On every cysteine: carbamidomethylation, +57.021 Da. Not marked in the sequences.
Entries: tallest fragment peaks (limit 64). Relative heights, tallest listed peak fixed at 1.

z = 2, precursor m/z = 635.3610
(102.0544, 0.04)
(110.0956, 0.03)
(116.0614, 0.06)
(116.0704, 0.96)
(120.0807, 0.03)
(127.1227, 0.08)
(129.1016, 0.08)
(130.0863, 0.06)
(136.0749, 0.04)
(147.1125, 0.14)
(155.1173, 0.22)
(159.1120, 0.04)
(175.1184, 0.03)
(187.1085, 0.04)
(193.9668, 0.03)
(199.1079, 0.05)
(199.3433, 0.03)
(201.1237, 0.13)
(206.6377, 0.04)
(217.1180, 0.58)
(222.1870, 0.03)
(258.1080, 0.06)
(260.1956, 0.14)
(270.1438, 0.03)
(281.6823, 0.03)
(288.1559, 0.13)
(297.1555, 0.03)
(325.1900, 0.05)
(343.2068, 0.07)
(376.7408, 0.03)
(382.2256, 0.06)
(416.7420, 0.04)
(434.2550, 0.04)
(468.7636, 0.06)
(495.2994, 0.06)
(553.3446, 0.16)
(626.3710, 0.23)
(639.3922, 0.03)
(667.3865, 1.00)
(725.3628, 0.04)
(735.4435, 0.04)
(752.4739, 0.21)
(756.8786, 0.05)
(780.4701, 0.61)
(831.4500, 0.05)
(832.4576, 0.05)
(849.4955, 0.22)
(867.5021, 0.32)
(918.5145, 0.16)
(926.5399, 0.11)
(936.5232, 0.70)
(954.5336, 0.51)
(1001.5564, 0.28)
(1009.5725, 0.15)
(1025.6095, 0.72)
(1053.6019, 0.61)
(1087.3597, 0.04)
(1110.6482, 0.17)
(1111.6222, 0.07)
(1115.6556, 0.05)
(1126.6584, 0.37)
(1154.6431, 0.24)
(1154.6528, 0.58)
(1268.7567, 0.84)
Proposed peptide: RVSPLNLSSVTP
Confidence in the match: very strong, 99%
Other candidates: -
PTMs: none
Formula: C55H96N16O18
Mass error: -1.1 ppm
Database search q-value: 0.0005
Neutral mass: 1268.707 Da
Residues whose order the peaks leave open: R1-S3, P4-L5
Fragment assignments: y1 (116.0704) | internal VS-CO (159.1120) | internal VS (187.1085) | y2-H2O (199.1079) | internal LS (201.1237) | y2 (217.1180) | internal LSS-H2O (270.1438) | internal LSS (288.1559) | b6-H2O 2+ (325.1900) | b3 (343.2068) | b7-NH3 2+ (382.2256) | b8 2+ (434.2550) | b9-H2O 2+ (468.7636) | b5 (553.3446) | a6 (639.3922) | b6 (667.3865) | a7 (752.4739) | b7 (780.4701) | b8-H2O (849.4955) | b8 (867.5021) | a9 (926.5399) | b9-H2O (936.5232) | b9 (954.5336) | a10 (1025.6095) | b10 (1053.6019) | a11 (1126.6584) | b11 (1154.6528)

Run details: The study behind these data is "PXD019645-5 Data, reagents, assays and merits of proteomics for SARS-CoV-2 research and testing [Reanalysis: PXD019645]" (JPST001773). The enzyme used for digestion was trypsin. What were the spectra measured on? Orbitrap Fusion Lumos.